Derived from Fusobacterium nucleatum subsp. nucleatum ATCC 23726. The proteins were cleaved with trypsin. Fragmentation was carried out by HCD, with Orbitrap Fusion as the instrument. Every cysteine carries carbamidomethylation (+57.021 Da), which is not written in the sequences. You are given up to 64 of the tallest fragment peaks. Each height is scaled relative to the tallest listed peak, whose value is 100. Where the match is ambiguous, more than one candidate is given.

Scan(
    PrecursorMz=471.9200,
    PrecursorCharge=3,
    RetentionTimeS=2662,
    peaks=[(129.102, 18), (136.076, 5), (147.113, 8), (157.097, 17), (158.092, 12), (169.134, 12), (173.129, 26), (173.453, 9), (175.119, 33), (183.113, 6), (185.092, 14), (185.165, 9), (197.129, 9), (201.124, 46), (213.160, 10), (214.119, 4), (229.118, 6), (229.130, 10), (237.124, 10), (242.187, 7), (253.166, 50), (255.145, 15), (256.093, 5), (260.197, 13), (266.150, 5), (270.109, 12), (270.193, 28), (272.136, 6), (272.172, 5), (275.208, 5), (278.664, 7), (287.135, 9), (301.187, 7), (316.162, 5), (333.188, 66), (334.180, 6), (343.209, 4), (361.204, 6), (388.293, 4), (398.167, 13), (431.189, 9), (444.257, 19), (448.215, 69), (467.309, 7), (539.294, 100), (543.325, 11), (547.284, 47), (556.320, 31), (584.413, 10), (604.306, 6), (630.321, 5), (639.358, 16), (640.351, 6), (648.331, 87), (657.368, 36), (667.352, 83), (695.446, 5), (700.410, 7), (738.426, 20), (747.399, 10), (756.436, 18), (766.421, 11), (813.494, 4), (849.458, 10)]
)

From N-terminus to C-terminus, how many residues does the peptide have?
13 residues in total.

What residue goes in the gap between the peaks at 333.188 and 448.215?
The distance between the peaks is 115.027, which fits the residue mass of aspartate (D), 115.027.

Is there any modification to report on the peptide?
No, nothing to report.

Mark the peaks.
158.092  y1-17
173.129  internal VT-28
175.119  y1
183.113  internal VT-18
201.124  internal VT
229.130  y2-17
253.166  b2-17
270.109  internal PGD
270.193  b2
316.162  y3-17
333.188  y3
334.180  b6(2+)
398.167  internal PGDQ
431.189  y4-17
448.215  y4
539.294  b5
547.284  y5
630.321  y6-18
639.358  a6
648.331  y6
667.352  b6
738.426  a7
747.399  y7
766.421  b7
849.458  b8-18

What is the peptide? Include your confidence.
LRPGDQVTVDSAR
Certainty: 99%
Next best: none in contention
Probable co-eluting peptide: SPVNVTAPR (2+, m/z 470.76): b2 185.092, y2 272.172, y3 343.209, y4 444.257, y5 543.325, y6 657.368, y7 756.436